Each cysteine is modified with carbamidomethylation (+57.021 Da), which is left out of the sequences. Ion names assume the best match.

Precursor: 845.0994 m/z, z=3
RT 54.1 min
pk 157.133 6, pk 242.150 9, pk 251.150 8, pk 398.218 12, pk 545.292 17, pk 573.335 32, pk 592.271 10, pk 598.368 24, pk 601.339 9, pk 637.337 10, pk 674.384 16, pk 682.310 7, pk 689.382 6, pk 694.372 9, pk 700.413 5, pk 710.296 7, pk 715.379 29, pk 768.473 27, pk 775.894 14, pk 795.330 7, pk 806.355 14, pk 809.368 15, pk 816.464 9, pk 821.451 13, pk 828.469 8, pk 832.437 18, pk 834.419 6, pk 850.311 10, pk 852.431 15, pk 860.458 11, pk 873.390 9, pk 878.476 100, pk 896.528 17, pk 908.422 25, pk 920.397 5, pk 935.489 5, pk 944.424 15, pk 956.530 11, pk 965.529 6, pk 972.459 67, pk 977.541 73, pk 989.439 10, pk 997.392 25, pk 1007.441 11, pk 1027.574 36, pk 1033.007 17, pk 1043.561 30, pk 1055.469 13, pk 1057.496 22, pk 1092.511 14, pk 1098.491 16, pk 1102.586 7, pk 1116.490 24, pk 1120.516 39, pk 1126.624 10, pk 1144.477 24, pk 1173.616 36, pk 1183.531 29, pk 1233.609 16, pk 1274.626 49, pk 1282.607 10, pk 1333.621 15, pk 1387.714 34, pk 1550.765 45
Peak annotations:
ion	m/z
y7	689.38
y8 +Y	852.43
y9 +I	965.53
y10 +H	1102.59
y12 +GD	1274.63
y13 +I	1387.71
y13²⁺	694.37
y14 +Y	1550.77
y14²⁺	775.89
y15²⁺ +L	832.44
b3 +ALG	242.15
b20-H2O²⁺	1057.50
a2	157.13
Proposed peptide: ALGVEGDDILYIGDHIYTDAALAK (0.90)
Formula: C114H177N27O38
Error: +0.6 ppm
Intensity explained: 19%
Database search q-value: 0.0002
Apparently also in the isolation window: ILPADSEHSAIFQVMQGLPVGGLR, 3+, precursor 845.79. Ions: y6 598.37, y8 768.47, y9 896.53, y10 1027.57

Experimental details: The sample comes from Polytomella sp. SAG 198.80. Total cell proteins stacked in 12% SDS-PAGE, in-gel trypsin digestion; nanoLC-MS/MS on Ultimate 3000 RSLCnano with C18 column (80 min gradient) and Q Exactive HF; label-free MS1 quantification. Recorded for this sample: strain: SAG 198.80; material: cells; medium: HAP medium with acetate (1 gC/L); time: exponential growth phase. The sample was digested using trypsin. Instrument for these spectra: Q Exactive HF.